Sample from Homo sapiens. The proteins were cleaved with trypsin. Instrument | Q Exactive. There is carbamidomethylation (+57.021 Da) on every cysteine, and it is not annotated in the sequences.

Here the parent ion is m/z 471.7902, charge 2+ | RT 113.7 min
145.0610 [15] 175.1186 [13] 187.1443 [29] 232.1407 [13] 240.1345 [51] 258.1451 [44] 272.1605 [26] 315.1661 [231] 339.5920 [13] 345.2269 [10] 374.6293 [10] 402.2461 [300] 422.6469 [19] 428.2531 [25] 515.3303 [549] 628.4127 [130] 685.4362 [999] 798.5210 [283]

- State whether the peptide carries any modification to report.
  Affirmative: carbamylation on the N-terminus.

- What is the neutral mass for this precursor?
  A neutral mass of 941.566 Da follows from (m/z − 1.00728) × 2.

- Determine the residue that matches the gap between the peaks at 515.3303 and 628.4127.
  The interval measures 113.0824 and matches leucine or isoleucine (L/I), residue mass 113.0841.

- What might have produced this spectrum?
  [Carbamyl]-TLGILGLGR, 85%

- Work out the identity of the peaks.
  y1+ 175.1186
y2+ 232.1407
y3+ 345.2269
y4+ 402.2461
y5+ 515.3303
y6+ 628.4127
y7+ 685.4362
y8+ 798.5210
b1+ 145.0610
b2+ 258.1451
b3+ 315.1661
b4+ 428.2531
b2-H2O+ 240.1345

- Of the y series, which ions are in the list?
  y1, y2, y3, y4, y5, y6, y7 and y8.

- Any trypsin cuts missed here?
  Missed cleavages: none.

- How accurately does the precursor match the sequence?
  With a calculated m/z of 471.7902, the error comes to 0.0 ppm.